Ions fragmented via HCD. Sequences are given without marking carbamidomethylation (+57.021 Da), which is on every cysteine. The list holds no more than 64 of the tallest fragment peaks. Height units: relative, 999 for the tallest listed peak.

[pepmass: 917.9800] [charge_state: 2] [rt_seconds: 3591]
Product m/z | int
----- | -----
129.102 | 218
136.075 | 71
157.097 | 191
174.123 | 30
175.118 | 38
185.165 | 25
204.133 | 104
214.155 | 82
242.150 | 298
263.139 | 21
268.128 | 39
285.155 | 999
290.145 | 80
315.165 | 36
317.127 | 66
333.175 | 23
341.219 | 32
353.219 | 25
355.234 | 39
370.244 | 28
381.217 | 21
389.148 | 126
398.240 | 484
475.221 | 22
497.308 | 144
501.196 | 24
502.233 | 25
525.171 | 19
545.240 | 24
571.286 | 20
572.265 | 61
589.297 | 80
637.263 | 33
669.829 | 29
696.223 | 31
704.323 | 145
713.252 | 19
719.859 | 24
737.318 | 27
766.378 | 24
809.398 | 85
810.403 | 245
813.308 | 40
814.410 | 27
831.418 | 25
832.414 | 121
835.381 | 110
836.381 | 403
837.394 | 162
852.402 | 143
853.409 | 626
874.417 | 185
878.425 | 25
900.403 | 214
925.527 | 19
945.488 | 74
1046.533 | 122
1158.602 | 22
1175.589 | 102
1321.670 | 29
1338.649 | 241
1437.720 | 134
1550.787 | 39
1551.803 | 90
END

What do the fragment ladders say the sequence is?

The precursor appears at m/z 917.9800 with charge 2+; its neutral mass is 1833.945 Da.

y ladder from the C-terminus, baseline water + proton = 19.018:
y2 204.133: +185.115 = a gap (could be G + K, in either order)
y3 333.175: +129.042 = E
y5 589.297: +256.122 = tentatively Q + Q
y6 704.323: +115.026 = D
y7 832.414: +128.091 = K
y8 945.488: +113.074 = L/I
y10 1175.589: +230.101 = a gap (could be E + T, or M + V, in either order)
y11 1338.649: +163.060 = Y
y12 1437.720: +99.071 = V
y13 1550.787: +113.067 = L/I
Remainder from the last y ion to MH+: 284.17 = a gap (could be Q + R, in either order)

b series, reading in from the N-terminus, initial value a proton (1.007):
b? 157.097: +156.090 = a gap (could be R, or G + V, in either order)
b? 285.155: +128.058 = Q
b? 398.240: +113.085 = L/I
b? 497.308: +99.068 = V

That gives <156.090>QLVY<230.101>LKD<256.122>E<185.115>; these steps do not settle the rest. Any L could be I.

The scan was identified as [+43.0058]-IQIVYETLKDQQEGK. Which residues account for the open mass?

- [+43.0058]-I: calculated 156.090, observed 156.090
- ET: calculated 230.090, observed 230.101
- QQ: calculated 256.117, observed 256.122
- GK: calculated 185.116, observed 185.115
The peptide's calculated mass is 1833.947 Da.

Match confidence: 0.99
Assignments:
a1	129.102
imm Y	136.075
b1	157.097
y2	204.133
int(QI-CO)	214.155
int(QI)	242.150
int(VY)	263.139
b2-NH3	268.128
b2	285.155
y3-H2O	315.165
y3	333.175
int(QIV)	341.219
a3	370.244
b3-NH3	381.217
b3	398.240
b4	497.308
int(DQQE)	501.196
y5-H2O	571.286
y5-NH3	572.265
y5	589.297
y11^2	669.829
y6	704.323
y7-H2O	814.410
y14-NH3^2	831.418
y7	832.414
y8	945.488
y10	1175.589
y11	1338.649
y12	1437.720
y13	1550.787